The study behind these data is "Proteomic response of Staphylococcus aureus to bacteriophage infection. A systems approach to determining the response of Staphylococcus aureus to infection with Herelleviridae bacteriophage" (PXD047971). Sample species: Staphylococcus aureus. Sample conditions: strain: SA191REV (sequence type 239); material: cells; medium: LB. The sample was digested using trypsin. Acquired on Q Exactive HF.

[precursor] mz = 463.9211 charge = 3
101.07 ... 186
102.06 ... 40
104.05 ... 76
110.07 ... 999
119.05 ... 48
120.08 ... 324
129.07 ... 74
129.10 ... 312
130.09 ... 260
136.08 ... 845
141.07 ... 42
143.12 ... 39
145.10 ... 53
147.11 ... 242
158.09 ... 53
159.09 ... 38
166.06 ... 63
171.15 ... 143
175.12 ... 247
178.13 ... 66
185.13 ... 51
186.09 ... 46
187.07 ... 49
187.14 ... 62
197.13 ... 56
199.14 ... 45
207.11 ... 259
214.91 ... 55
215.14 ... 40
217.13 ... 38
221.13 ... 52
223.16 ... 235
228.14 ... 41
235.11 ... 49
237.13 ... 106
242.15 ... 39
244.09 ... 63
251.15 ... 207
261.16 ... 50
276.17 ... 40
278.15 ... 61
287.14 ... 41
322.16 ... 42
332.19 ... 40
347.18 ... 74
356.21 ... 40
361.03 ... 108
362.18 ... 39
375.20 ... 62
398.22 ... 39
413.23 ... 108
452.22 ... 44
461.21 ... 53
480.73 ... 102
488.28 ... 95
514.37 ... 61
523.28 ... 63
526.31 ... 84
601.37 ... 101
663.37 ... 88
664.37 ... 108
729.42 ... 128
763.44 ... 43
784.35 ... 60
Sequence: HIELSGHEGIAVK
Reliability: probable, 90%
PTMs: none
Explained intensity: 34%
Cleavages seen: 4 of 12
Source protein: Pyridoxal 5'-phosphate synthase subunit PdxT (pdxT, Q99W83)
Organism: Staphylococcus aureus
Residues whose order the peaks leave open: H1-I2, E3-E8, I10-V12
Fragment matches:
102.06,imm(E)
110.07,imm(H)
129.10,y1-H2O
130.09,y1-NH3
147.11,y1
223.16,a2
242.15,internal-GIA
251.15,b2
362.18,b3-H2O
452.22,b8++
480.73,b9++